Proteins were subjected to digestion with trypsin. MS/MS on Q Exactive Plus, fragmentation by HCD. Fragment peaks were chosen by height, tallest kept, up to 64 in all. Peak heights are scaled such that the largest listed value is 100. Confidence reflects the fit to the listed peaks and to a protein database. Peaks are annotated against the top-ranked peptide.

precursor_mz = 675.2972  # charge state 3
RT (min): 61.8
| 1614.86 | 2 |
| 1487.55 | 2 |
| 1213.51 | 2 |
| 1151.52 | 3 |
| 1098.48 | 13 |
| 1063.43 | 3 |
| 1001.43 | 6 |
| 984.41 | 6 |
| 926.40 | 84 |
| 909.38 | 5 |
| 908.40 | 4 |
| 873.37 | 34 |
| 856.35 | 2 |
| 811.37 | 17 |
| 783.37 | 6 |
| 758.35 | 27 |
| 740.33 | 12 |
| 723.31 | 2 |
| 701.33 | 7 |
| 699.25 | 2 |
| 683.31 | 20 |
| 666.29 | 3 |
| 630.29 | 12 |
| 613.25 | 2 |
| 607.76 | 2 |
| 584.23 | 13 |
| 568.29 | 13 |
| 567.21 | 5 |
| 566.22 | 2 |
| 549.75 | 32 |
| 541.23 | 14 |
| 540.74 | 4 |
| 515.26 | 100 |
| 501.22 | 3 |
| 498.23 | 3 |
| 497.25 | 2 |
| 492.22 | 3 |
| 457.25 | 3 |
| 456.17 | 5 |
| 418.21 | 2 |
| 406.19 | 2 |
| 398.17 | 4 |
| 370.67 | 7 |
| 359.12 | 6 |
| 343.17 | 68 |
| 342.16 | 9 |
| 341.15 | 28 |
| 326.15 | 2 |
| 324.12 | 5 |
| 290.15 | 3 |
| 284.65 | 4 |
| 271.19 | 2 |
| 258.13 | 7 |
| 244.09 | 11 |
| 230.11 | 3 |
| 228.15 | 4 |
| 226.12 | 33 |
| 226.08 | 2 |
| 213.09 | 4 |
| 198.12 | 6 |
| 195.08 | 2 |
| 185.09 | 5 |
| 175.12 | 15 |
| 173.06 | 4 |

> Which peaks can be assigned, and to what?
175.12 → y1+
290.15 → y2+
418.21 → y3+
515.26 → y4+
258.13 → y4++
630.29 → y5+
701.33 → y6+
758.35 → y7+
873.37 → y8+
1001.43 → y9+
501.22 → y9++
1098.48 → y10+
549.75 → y10++
1213.51 → y11+
228.15 → b2+
343.17 → b3+
568.29 → b5+
284.65 → b5++
683.31 → b6+
342.16 → b6++
740.33 → b7+
370.67 → b7++
811.37 → b8+
406.19 → b8++
926.40 → b9+
1151.52 → b11+
497.25 → y4-H2O+
498.23 → y4-NH3+
984.41 → y9-NH3+
492.22 → y9-H2O++
540.74 → y10-H2O++
541.23 → y10-NH3++
326.15 → b3-NH3+
666.29 → b6-NH3+
723.31 → b7-NH3+
783.37 → a8+
173.06 → internal DG
185.09 → internal DP-CO
198.12 → internal PQ-CO
213.09 → internal DP
226.12 → internal PQ
244.09 → internal QD
341.15 → internal DPQ
359.12 → internal DGAD
398.17 → internal PQDG
456.17 → internal DPQD
584.23 → internal PQDGAD

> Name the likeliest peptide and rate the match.
1. RADPQDGADPQDGADPQDR, 0.99